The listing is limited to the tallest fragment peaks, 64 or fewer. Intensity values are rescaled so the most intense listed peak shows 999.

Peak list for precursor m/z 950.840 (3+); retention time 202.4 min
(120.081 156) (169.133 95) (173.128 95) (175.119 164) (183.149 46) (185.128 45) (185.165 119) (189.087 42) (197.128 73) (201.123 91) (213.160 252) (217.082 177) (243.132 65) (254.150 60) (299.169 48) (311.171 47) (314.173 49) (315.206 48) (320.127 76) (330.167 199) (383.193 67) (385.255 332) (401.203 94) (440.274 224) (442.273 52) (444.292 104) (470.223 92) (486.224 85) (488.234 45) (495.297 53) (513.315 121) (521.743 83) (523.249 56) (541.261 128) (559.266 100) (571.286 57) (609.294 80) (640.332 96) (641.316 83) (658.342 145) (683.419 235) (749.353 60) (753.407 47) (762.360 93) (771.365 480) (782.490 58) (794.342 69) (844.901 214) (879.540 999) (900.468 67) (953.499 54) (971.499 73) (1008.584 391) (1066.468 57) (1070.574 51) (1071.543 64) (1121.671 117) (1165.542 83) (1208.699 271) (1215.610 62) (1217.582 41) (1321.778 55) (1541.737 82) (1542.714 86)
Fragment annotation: y1 (175.12); y3 (385.26); y4 (513.32); y6 (683.42); y7 (782.49); y8 (879.54); y8^2+ (440.27); y9 (1008.58); y10 (1121.67); y11 (1208.70); y12 (1321.78); b2 (217.08); b3 (330.17); b4 (401.20); b5 (488.23); b6 (559.27); b7 (658.34); b9 (900.47); b10 (971.50); b11 (1070.57); b4-H2O (383.19); b5-H2O (470.22); b6-H2O (541.26); b7-H2O (640.33); b8-H2O (753.41); b10-H2O (953.50); a2 (189.09); internal-PV-CO (169.13); internal-LS-CO (173.13); internal-LA (185.13); internal-VL-CO (185.17); internal-PV (197.13); internal-LS (201.12); internal-VL (213.16); internal-EL (243.13); internal-PVG (254.15); internal-GLQ (299.17); internal-ELA (314.17)
Match: SELASAVLEAVEN[Deamidated]NTLSIEPVGLQPIR
Estimated confidence: 45%
Also possible: SELASAVLEAVENN[Deamidated]TLSIEPVGLQPIR (45%); SELASAVLEAVENNTLSIEPVGLQPIR with an M+1 precursor (5%)
Source protein: Rab-3A-interacting protein (RAB3IP, Q96QF0) | Organism: Homo sapiens | Neutral mass: 2849.498 Da

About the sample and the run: Organism(s): Homo sapiens. Sample conditions: material: prostate tissue, formalin-fixed paraffin-embedded; method: Super-SILAC spike-in standard, SAX fractionation, Q Exactive; extract: whole cell protein extract, FASP digest. enzyme=trypsin. These are HCD spectra.